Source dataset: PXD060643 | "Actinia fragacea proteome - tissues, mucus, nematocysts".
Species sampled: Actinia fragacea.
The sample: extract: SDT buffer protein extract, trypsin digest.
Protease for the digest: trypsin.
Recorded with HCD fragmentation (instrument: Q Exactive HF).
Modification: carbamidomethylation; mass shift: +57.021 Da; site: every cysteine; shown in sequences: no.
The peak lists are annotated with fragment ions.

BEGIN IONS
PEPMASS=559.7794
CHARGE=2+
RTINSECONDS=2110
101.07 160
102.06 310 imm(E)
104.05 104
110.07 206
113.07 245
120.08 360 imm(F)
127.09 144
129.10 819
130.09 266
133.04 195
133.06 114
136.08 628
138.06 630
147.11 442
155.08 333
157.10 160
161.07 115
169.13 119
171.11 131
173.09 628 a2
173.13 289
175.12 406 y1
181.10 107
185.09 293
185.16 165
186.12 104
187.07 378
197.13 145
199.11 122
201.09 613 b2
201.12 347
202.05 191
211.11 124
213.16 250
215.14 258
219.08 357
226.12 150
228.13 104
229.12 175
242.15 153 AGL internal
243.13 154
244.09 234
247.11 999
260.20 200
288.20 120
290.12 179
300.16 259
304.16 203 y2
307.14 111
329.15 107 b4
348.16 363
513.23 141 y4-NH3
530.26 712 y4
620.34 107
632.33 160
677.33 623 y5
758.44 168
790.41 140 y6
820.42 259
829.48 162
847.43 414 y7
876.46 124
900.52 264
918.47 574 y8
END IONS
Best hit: AEAGLFPEER - 99%
Mods: none
Calculated mass: 1117.5404 Da
Mass error: +3.4 ppm
Cleavages seen: 7 of 9
Protein match: transketolase (LOC116305455, A0A6P8IW28)
Specificity: one end was not made by the enzyme